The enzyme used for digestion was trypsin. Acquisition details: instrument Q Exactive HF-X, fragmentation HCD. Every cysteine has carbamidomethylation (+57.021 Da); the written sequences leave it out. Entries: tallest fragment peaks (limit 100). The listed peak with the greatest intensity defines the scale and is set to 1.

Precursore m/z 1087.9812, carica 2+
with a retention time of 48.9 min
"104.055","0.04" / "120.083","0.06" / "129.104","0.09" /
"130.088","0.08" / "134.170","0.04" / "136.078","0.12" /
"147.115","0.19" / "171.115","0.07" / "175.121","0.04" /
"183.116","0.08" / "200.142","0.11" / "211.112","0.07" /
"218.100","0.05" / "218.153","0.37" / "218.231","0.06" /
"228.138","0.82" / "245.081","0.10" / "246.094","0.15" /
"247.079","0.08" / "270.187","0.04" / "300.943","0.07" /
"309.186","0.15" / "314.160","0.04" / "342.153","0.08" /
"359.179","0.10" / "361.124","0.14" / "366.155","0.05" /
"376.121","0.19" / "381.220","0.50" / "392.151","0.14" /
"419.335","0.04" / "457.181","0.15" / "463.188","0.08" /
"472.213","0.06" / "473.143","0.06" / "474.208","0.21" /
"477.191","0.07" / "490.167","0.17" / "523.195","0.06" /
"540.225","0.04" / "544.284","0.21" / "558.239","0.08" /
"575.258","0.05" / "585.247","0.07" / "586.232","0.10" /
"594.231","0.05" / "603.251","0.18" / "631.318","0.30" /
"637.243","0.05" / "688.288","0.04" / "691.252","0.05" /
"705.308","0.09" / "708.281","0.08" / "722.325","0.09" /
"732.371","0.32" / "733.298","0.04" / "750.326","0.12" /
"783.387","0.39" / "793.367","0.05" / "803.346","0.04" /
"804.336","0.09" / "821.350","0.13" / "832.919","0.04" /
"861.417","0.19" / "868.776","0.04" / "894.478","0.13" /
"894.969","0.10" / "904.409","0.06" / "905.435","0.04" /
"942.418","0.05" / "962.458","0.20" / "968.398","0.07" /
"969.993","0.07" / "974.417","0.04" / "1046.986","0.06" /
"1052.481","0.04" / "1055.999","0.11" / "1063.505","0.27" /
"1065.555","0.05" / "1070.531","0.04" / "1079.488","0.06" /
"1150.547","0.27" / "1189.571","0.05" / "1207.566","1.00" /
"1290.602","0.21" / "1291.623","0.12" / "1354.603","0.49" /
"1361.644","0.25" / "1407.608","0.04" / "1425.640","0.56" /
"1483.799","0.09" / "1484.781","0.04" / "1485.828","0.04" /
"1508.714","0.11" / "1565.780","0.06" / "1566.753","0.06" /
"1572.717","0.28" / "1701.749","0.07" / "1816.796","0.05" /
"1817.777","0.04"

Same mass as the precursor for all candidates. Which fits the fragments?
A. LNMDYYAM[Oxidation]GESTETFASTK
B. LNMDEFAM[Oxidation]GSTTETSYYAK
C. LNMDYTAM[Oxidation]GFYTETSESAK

LNMDEFAM[Oxidation]GSTTETSYYAK, candidate B. Matching b and y ions: 7 for A, 21 for B and 7 for C.

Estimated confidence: very strong
Fragment assignments:
y11: 1207.566
b2: 228.138
y13: 1425.640
y3: 381.220
y12: 1354.603
y2: 218.153
y6: 732.371
y5: 631.318
y14: 1572.717
y9: 1063.505
y10: 1150.547
y13-CH4SO: 1361.644
b4: 474.208
y4: 544.284
y12-CH4SO: 1290.602
y8: 962.458
int. MDE: 376.121
y7: 861.417
y1: 147.115
b5: 603.251
int. NMDE: 490.167
int. NM: 246.094
b4-NH3: 457.181
int. DEF: 392.151
int. NMD: 361.124
imm(Y): 136.078
b6: 750.326
a2: 200.142
y14-CH4SO: 1508.714
b5-NH3: 586.232
int. DE: 245.081
b3: 359.179
b7-NH3: 804.336
a6: 722.325
y1-H2O: 129.104
int. MD: 247.079
b3-NH3: 342.153
int. DEFA: 463.188
y1-NH3: 130.088
b2-NH3: 211.112
b5-H2O: 585.247
y15: 1701.749
b8: 968.398
imm(F): 120.083
int. MDEF: 523.195
y16: 1816.796
a5: 575.258
int. NM-CO: 218.100
int. FAM[Oxidation]: 366.155
y17-CH4SO^2+: 942.418
imm(M): 104.055
y17^2+: 974.417
b6-NH3: 733.298
b7-H2O: 803.346